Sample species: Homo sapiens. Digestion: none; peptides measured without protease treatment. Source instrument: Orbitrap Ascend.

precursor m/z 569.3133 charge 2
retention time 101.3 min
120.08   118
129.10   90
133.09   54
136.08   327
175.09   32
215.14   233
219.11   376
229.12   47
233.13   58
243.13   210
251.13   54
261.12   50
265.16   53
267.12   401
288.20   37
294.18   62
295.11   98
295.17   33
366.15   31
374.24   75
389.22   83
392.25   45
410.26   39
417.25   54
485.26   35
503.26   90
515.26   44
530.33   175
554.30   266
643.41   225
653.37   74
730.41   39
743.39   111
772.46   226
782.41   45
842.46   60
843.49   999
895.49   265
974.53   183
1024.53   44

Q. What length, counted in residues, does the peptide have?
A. 9 residues.

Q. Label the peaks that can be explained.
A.
mz,ion
294.18,y2
554.30,y4
653.37,y5
782.41,y6
895.49,y7
1024.53,y8
243.13,b2
485.26,b4
215.14,a2
389.22,internal-PYK
120.08,imm F
136.08,imm Y

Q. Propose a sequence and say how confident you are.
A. LEIEVPYKF, probability 99%
Probable co-eluting peptide: YMAELIERL (2+), giving y2 288.20, b2 295.11, b3 366.15, y3 417.25, y4 530.33, y5 643.41, y6 772.46, y7 843.49, y8 974.53